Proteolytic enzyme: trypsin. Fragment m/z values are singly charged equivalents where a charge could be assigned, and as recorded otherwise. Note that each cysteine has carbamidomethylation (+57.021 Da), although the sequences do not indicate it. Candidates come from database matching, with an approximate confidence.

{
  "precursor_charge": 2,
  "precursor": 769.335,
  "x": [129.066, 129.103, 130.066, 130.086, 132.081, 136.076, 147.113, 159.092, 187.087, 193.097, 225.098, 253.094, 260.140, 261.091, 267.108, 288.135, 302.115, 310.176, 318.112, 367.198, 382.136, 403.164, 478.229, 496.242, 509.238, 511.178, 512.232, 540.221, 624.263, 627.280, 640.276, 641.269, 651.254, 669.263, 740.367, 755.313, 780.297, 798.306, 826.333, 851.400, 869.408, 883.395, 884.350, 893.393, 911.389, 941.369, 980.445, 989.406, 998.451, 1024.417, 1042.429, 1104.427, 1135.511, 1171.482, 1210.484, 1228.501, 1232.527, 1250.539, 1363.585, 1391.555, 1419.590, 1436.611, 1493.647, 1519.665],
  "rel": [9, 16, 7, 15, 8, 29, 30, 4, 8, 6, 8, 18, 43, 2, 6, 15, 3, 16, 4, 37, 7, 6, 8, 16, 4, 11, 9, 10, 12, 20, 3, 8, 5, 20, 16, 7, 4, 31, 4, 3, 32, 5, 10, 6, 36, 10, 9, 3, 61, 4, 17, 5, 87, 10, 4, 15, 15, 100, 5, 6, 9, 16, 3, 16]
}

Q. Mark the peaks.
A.
147.113  y1 +K
310.176  y2 +Y
367.198  y3 +G
496.242  y4 +E
627.280  y5 +M
740.367  y6 +L
869.408  y7 +E
998.451  y8 +E
1135.511  y9 +H
1250.539  y10 +D
1436.611  y11 +W
288.135  b2 +TW
403.164  b3 +D
540.221  b4 +H
669.263  b5 +E
798.306  b6 +E
911.389  b7 +L
1042.429  b8 +M
1171.482  b9 +E
1228.501  b10 +G
1391.555  b11 +Y
129.103  y1-H2O
130.086  y1-NH3
478.229  y4-H2O
851.400  y7-H2O
980.445  y8-H2O
1232.527  y10-H2O
1419.590  y11-NH3
651.254  b5-H2O
780.297  b6-H2O
1024.417  b8-H2O
1210.484  b10-H2O
260.140  a2
641.269  a5
883.395  a7
225.098  int(DH-CO)
253.094  int(DH)
261.091  int(ME)
267.108  int(HE)
302.115  int(WD)
318.112  int(MEG)
382.136  int(DHE)
509.238  int(HEEL)
511.178  int(DHEE)
136.076  imm. Y
159.092  imm. W

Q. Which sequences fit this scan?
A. TWDHEELMEGYK 0.99

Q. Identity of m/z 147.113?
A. The signal at m/z 147.113 is annotated y1: the last residue (K), charge 1+.